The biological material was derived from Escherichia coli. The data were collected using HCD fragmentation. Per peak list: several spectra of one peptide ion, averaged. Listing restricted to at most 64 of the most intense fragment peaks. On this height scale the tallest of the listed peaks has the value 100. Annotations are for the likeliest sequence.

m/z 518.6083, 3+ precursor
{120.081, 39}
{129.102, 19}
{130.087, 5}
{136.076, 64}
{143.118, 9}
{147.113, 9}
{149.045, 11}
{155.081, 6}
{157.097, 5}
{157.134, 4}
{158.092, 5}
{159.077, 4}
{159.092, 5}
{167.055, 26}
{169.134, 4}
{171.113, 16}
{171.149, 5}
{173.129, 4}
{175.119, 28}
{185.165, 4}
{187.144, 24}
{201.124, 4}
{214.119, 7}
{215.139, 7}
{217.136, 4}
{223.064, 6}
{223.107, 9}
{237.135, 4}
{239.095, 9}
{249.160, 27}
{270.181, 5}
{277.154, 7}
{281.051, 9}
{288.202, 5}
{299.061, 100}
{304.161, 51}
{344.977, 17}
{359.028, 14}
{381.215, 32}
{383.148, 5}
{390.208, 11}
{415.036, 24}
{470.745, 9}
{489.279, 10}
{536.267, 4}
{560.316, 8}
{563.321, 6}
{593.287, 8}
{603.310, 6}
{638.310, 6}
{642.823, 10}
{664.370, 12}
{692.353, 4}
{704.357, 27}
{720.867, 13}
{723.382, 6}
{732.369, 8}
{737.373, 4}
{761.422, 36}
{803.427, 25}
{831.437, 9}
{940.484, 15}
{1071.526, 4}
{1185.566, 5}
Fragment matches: 175.119 y(1) +R; 304.161 y(2) +E; 603.310 y(5) +LAD; 704.357 y(6) +T; 803.427 y(7) +V; 940.484 y(8) +H; 470.745 y(8)^2+; 1071.526 y(9) +M; 536.267 y(9)^2+; 1185.566 y(10) +N; 593.287 y(10)^2+; 642.823 y(11)^2+ +V; 692.353 y(12)^2+ +V; 720.867 y(13)^2+ +G; 171.113 b(2) +LG; 270.181 b(3) +V; 158.092 y(1)-17; 143.118 a(2); 383.148 internal NMH
ID: LGVVNMHVTLADER
Confidence: 0.99
Explained intensity: 28%
Cleavages seen: 11 of 13
Residues whose order the peaks leave open: L10-D12